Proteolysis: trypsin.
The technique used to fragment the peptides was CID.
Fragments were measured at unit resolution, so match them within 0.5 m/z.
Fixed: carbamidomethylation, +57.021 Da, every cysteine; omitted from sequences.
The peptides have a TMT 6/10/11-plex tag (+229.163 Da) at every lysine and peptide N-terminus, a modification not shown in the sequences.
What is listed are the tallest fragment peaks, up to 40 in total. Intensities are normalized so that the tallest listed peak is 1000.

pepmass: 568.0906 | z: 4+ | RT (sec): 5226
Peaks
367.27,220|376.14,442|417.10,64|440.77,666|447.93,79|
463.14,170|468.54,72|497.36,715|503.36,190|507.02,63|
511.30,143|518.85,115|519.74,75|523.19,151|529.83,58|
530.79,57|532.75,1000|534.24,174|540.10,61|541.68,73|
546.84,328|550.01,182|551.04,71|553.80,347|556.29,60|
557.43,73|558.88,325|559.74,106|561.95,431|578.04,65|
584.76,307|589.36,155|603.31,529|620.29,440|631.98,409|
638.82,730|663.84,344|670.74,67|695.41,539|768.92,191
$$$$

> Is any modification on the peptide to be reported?
No modification to report.

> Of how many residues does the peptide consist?
The peptide has 13 residues.

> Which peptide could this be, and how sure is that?
QELEAEYLAIFKK - 0.99

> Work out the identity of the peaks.
367.27 -> y2²⁺; 376.14 -> y1; 546.84 -> b7²⁺; 589.36 -> y6²⁺; 603.31 -> b8²⁺; 638.82 -> b9²⁺; 695.41 -> b10²⁺; 768.92 -> b11²⁺

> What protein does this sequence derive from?
Sorting nexin-6 (Snx6, Q6P8X1), residues 127 to 139 (not unique: other genes encoding it, 1).

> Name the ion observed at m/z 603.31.
At m/z 603.31 the ion is b8²⁺, which denotes the first 8 residues (QELEAEYL), charge 2+.

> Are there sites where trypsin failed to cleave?
1 left uncut: after K12.